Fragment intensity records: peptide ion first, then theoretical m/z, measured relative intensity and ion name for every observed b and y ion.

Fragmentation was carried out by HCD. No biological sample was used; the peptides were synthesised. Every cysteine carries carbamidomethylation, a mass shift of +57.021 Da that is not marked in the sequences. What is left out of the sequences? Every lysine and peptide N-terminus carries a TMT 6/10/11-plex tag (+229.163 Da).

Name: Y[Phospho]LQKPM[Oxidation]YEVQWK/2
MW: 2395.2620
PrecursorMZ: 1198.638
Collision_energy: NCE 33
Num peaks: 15
376.276 71 y1
473.200 24 b1
562.355 64 y2
586.284 12 b2
690.414 46 y3
714.343 31 b3
789.482 35 y4
841.971 11 y9²⁺
906.000 4 y10²⁺
917.964 6 b10²⁺
918.525 15 y5
962.542 12 y11²⁺
1071.600 100 b4
1081.588 9 y6
1325.676 30 y8

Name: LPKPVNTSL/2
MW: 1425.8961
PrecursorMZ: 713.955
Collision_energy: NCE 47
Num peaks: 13
132.102 4 y1
219.134 10 y2
320.182 1 y3
343.254 100 b1
434.225 2 y4
440.307 7 b2
447.812 2 b4²⁺
497.347 5 b5²⁺
554.368 9 b6²⁺
630.346 5 y6
797.565 2 b3
987.604 3 y7
1084.656 4 y8

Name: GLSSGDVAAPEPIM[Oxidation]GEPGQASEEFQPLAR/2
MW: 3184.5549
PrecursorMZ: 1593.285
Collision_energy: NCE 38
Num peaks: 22
175.119 8 y1
246.156 3 y2
287.192 10 b1
400.276 13 b2
456.293 15 y4
487.308 9 b3
574.340 6 b4
584.352 5 y5
631.361 5 b5
731.420 10 y6
746.388 100 b6
845.457 34 b7
860.462 9 y7
916.494 75 b8
987.531 53 b9
989.505 4 y8
1076.537 4 y9
1147.574 6 y10
1213.626 11 b11
1423.763 5 b13
1429.707 23 y13
1615.771 3 y15

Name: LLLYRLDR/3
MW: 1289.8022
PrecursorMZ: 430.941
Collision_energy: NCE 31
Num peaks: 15
175.119 100 y1
202.119 2 y3²⁺
280.169 4 y4²⁺
290.146 10 y2
343.254 32 b1
361.701 5 y5²⁺
403.230 28 y3
418.243 4 y6²⁺
444.797 14 b5²⁺
456.338 56 b2
474.785 11 y7²⁺
501.339 2 b6²⁺
558.853 47 b7²⁺
569.422 27 b3
732.486 4 b4

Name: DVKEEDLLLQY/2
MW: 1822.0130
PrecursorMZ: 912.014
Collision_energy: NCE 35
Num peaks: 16
182.081 2 y1
310.140 4 y2
345.197 6 b1
423.224 1 y3
444.266 2 b2
530.308 5 b5²⁺
587.821 100 b6²⁺
644.363 62 b7²⁺
700.906 63 b8²⁺
757.448 22 b9²⁺
801.523 1 b3
821.477 10 b10²⁺
1174.636 7 b6
1287.720 4 b7
1400.804 4 b8
1513.888 2 b9

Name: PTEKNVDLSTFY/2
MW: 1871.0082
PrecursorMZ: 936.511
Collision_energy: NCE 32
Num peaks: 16
182.081 1 y1
329.150 5 y2
428.271 2 b2
557.313 5 b3
564.345 8 b6²⁺
621.858 100 b7²⁺
678.400 24 b8²⁺
721.916 32 b9²⁺
772.440 23 b10²⁺
845.974 11 b11²⁺
1028.614 2 b5
1127.682 2 b6
1242.709 5 b7
1315.710 2 y9
1355.793 2 b8
1442.826 2 b9

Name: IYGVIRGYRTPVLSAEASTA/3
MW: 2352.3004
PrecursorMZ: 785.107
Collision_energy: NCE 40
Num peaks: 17
191.103 100 y2
278.135 7 y3
343.254 84 b1
466.300 19 b6²⁺
506.318 35 b2
563.339 44 b3
576.342 10 b8²⁺
654.393 26 b9²⁺
662.407 62 b4
753.443 10 b11²⁺
775.492 26 b5
802.977 10 b12²⁺
903.035 24 b14²⁺
938.554 22 b15²⁺
1003.075 46 b16²⁺
1038.594 12 b17²⁺
1422.722 7 y14

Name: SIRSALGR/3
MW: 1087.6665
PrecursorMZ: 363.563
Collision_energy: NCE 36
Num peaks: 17
173.116 2 y3²⁺
175.119 70 y1
232.140 49 y2
293.697 33 b3²⁺
317.202 71 b1
330.201 7 y6²⁺
337.213 17 b4²⁺
345.224 67 y3
372.732 28 b5²⁺
386.743 16 y7²⁺
416.262 51 y4
429.274 14 b6²⁺
430.286 39 b2
457.785 24 b7²⁺
503.294 100 y5
673.419 5 b4
744.457 3 b5